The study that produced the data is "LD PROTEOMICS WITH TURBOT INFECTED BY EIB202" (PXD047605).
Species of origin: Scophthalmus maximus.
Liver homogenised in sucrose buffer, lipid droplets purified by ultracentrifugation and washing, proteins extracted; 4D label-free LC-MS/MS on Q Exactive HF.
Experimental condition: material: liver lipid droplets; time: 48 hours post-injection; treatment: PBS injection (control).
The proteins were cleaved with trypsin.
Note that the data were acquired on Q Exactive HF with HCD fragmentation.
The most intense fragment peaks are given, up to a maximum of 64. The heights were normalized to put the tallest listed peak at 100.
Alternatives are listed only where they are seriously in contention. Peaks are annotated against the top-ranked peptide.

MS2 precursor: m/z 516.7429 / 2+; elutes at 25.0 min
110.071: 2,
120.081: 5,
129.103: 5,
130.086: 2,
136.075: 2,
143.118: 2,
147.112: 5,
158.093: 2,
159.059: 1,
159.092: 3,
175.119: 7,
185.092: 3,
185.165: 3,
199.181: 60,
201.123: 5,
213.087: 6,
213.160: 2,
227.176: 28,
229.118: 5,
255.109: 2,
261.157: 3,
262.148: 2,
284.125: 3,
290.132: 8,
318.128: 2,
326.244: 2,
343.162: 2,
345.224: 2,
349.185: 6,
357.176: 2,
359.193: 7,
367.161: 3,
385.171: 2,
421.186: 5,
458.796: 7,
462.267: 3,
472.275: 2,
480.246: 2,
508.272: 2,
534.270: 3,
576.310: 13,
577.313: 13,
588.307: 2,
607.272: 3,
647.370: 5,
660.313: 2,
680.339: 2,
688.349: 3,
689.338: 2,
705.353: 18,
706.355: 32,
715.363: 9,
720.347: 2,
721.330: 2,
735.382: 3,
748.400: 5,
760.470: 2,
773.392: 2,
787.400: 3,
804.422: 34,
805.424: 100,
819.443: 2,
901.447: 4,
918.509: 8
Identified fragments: 129.103 -> y1-H2O; 130.086 -> y1-NH3; 147.112 -> y1; 159.092 -> imm(W); 290.132 -> a2; 318.128 -> b2; 349.185 -> y6-H2O++; 359.193 -> y3; 472.275 -> y4; 715.363 -> y6; 901.447 -> y7
Call: MWNELPDK
How sure: very likely
Modified residues: none
Molecular formula: C46H69N11O14S
Calculated monoisotopic mass: 1031.4746 Da
Intensity explained: 11%
Bonds covered: 5 of 7
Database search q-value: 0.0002
Precursor neutral mass: 1031.471 Da
Apparently also in the isolation window: LIVENLSSR, charge 2, m/z 515.80; its peaks: 175.119 -> y1; 227.176 -> b2; 326.244 -> b3; 462.267 -> y4; 576.310 -> y5; 705.353 -> y6; 804.422 -> y7